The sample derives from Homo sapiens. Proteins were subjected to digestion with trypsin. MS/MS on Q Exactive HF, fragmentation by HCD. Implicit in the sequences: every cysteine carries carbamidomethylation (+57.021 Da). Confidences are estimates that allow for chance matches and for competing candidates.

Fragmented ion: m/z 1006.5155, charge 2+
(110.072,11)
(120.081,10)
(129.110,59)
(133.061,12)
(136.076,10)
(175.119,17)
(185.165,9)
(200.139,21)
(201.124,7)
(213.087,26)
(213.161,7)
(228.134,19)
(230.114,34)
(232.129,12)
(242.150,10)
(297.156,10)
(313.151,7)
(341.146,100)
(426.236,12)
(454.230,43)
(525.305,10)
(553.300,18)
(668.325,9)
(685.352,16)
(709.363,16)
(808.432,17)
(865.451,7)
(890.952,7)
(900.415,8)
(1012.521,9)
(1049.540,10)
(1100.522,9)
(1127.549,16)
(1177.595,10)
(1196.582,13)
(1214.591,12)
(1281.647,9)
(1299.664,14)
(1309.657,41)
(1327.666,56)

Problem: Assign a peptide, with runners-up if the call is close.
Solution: {"NLSLSGHVGFDSLPDQLVN": "90%"}

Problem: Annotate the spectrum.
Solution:
- 110.07: Imm-H
- 120.08: Imm-F
- 133.06: y1
- 185.17: LV-CO internal
- 200.14: a2
- 201.12: LS internal
- 213.09: PD internal
- 213.16: LV internal
- 228.13: b2
- 232.13: y2
- 242.15: QL internal
- 297.16: b3-H2O
- 341.15: PDQ internal
- 454.23: LPDQ internal
- 553.30: PDQLV internal
- 668.33: y6-NH3
- 685.35: y6
- 709.36: b7
- 808.43: b8
- 865.45: b9
- 890.95: b17 2+
- 1012.52: b10
- 1127.55: b11
- 1214.59: b12
- 1299.66: a13
- 1309.66: b13-H2O
- 1327.67: b13

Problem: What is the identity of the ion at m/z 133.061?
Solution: The ion y1 gives the peak at m/z 133.061; it corresponds to the last residue (N), charge 1+.

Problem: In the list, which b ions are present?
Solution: b2, b7, b8, b9, b10, b11, b12, b13 and b17.